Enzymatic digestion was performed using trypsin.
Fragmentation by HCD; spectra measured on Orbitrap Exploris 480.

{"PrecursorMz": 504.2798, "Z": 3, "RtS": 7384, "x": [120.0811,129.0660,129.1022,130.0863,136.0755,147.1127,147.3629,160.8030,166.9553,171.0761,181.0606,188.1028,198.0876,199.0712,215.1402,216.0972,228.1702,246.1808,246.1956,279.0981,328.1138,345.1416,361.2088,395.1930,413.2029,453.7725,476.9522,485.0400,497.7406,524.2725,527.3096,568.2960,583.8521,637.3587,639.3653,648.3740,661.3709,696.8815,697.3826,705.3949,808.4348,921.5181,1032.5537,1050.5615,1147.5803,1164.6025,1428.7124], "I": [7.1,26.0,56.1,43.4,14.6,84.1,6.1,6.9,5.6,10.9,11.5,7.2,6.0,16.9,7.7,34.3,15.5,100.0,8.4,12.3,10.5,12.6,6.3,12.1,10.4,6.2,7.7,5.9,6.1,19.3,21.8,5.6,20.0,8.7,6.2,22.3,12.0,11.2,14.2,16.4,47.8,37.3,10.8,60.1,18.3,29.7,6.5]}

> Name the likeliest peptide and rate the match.
TNELFRLIYDVK 99%

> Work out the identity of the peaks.
147.1127 y1 | 246.1808 y2 | 361.2088 y3 | 524.2725 y4 | 637.3587 y5 | 453.7725 y7^2+ | 527.3096 y8^2+ | 583.8521 y9^2+ | 648.3740 y10^2+ | 705.3949 y11^2+ | 216.0972 b2 | 345.1416 b3 | 129.1022 y1-H2O | 130.0863 y1-NH3 | 228.1702 y2-H2O | 639.3653 y10-H2O^2+ | 696.8815 y11-NH3^2+ | 198.0876 b2-H2O | 199.0712 b2-NH3 | 328.1138 b3-NH3 | 188.1028 a2 | 279.0981 int. YD | 120.0811 Imm-F | 136.0755 Imm-Y | 697.3826 y11-NH3^2+ isotope

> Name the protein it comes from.
40S ribosomal protein S4 (LOC113495374, A0A7E5VNH5), residues 95 to 106.